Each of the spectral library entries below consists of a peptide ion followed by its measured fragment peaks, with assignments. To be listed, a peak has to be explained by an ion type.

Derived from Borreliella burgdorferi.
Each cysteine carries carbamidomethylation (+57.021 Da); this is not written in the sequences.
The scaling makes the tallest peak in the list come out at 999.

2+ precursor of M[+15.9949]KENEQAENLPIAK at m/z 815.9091
129.102: 473 <y1-18>
147.113: 174 <y1>
200.140: 353 <y2-18>
212.140: 280 <b2-64>
218.150: 519 <y2>
276.138: 249 <b2>
428.287: 999 <y4>
541.371: 131 <y5>
855.493: 184 <y8>
1090.449: 132 <b9>
1139.531: 148 <b10-64>
1203.532: 149 <b10>
1226.635: 206 <y11>
1355.678: 182 <y12>
Estimated probability: 0.99

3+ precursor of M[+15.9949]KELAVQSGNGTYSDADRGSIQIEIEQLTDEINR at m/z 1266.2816
212.139: 172 <b2-64>
276.138: 259 <b2>
405.181: 346 <b3>
518.265: 159 <b4>
531.290: 451 <y4>
589.303: 169 <b5>
624.373: 130 <b6-64>
688.372: 254 <b6>
747.365: 133 <y6>
988.508: 173 <y8>
1007.535: 318 <y17(2+)>
1100.565: 493 <y19(2+)>
1117.552: 127 <y9>
1230.623: 181 <y10>
1244.944: 250 <precursor-64(3+)>
1245.282: 779 <precursor-64(3+) M+1>
1260.611: 168 <precursor-17(3+)>
1359.675: 181 <y11>
1362.162: 202 <y24(2+)>
1447.695: 187 <y26(2+)>
1448.194: 506 <y26(2+) M+1>
1482.703: 115 <b14>
1491.207: 430 <y27(2+)>
1491.709: 985 <y27(2+) M+1>
1546.233: 128 <y28-18(2+)>
1546.730: 513 <y28-17(2+)>
1555.237: 379 <y28(2+)>
1555.738: 995 <y28(2+) M+1>
1604.771: 436 <y29(2+)>
1605.272: 999 <y29(2+) M+1>
1631.782: 140 <y30-17(2+)>
1640.290: 327 <y30(2+)>
1640.792: 868 <y30(2+) M+1>
1696.832: 227 <y31(2+)>
1697.333: 563 <y31(2+) M+1>
1752.845: 111 <y32-17(2+)>
Estimated probability: 0.99

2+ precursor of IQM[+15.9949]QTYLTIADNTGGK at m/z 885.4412
129.102: 954 <y1-18>
147.113: 147 <y1>
225.123: 141 <b2-17>
242.150: 441 <b2>
261.156: 170 <y3>
276.101: 349 <int QM[+15.9949]>
362.204: 222 <y4>
389.185: 209 <b3>
476.247: 336 <y5>
591.274: 368 <y6>
662.312: 792 <y7>
775.395: 397 <y8>
819.894: 152 <y15-18(2+)>
876.443: 999 <y9>
989.527: 779 <y10>
1152.590: 713 <y11>
1253.633: 555 <y12>
1364.666: 170 <y13-17>
1381.698: 281 <y13>
1464.733: 219 <y14-64>
1528.731: 201 <y14>
Estimated probability: 0.99

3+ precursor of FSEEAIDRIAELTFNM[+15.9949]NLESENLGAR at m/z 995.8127
120.081: 507 <imm(F)>
175.119: 189 <y1>
197.129: 152 <int LT-18>
215.139: 203 <int LT>
243.134: 219 <int EL>
262.086: 124 <int NM[+15.9949]>
303.178: 275 <y3>
530.306: 159 <y5>
659.348: 171 <y6>
746.381: 777 <y7>
857.414: 243 <y8-18>
875.423: 999 <y8>
948.444: 191 <b8>
988.505: 421 <y9>
1061.524: 162 <b9>
1102.550: 460 <y10>
1132.564: 283 <b10>
1185.576: 206 <y11-64>
1261.607: 765 <b11>
1299.633: 287 <y12-64>
1346.695: 156 <a12>
1363.629: 124 <y12>
1374.687: 321 <b12>
1447.730: 178 <a13>
1457.730: 201 <b13-18>
1475.742: 216 <b13>
1476.736: 236 <b13 M+1>
1594.809: 171 <a14>
1622.804: 136 <b14>
Estimated probability: 0.99

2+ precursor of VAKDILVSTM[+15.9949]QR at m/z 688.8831
143.118: 119 <a2>
175.119: 108 <y1>
315.167: 134 <int AKD>
342.203: 101 <int DIL>
357.214: 151 <int KDI>
396.225: 109 <b4-18>
414.236: 528 <b4>
428.252: 94 <int AKDI>
470.298: 82 <int KDIL>
499.325: 117 <a5>
527.320: 242 <b5>
551.262: 95 <y4>
571.832: 86 <y10-64(2+)>
574.296: 493 <y5-64>
603.831: 137 <y10(2+)>
638.294: 573 <y5>
640.405: 128 <b6>
673.365: 695 <y6-64>
737.363: 659 <y6>
786.449: 981 <y7-64>
850.447: 742 <y7>
899.534: 577 <y8-64>
963.532: 332 <y8>
1014.561: 999 <y9-64>
1078.560: 527 <y9>
1142.657: 131 <y10-64>
Estimated probability: 0.99